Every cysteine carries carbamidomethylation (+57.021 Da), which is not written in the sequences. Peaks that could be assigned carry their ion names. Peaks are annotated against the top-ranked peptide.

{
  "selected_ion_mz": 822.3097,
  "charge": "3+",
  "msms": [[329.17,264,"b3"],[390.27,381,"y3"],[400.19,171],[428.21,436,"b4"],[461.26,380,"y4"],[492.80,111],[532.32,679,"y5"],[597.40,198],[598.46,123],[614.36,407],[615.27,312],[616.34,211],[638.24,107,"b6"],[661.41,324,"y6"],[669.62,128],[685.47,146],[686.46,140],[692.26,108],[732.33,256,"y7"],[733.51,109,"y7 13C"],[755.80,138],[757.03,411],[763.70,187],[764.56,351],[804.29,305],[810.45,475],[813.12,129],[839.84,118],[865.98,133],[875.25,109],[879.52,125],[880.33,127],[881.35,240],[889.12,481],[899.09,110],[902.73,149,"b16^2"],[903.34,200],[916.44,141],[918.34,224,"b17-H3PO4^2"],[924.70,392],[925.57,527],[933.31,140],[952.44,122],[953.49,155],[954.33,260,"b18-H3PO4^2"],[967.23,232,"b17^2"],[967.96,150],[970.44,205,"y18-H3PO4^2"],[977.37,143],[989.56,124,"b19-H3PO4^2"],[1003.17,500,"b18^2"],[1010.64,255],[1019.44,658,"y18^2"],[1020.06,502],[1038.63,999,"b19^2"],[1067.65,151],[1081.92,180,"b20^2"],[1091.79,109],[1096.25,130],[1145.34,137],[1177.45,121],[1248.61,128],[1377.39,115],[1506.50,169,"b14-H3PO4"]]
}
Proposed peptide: WAAVPIDDDDS[+79.9663]S[+79.9663]GDEAEAASQR - 99%
Modifications: phosphorylation on S11 and phosphorylation on S12
Monoisotopic mass: 2463.9105 Da
Cleavages seen: 9 of 21

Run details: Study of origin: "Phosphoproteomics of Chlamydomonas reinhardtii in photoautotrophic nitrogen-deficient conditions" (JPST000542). Experimental condition: organism: Chlamydomonas reinhardtii; material: cells; genotype: wild type; medium: photoautotrophic, nitrogen-deficient, air with 5% CO2. Proteolysis was carried out with trypsin. Measured on LTQ Orbitrap. Fragment masses are of low resolution, good to about 0.5 m/z.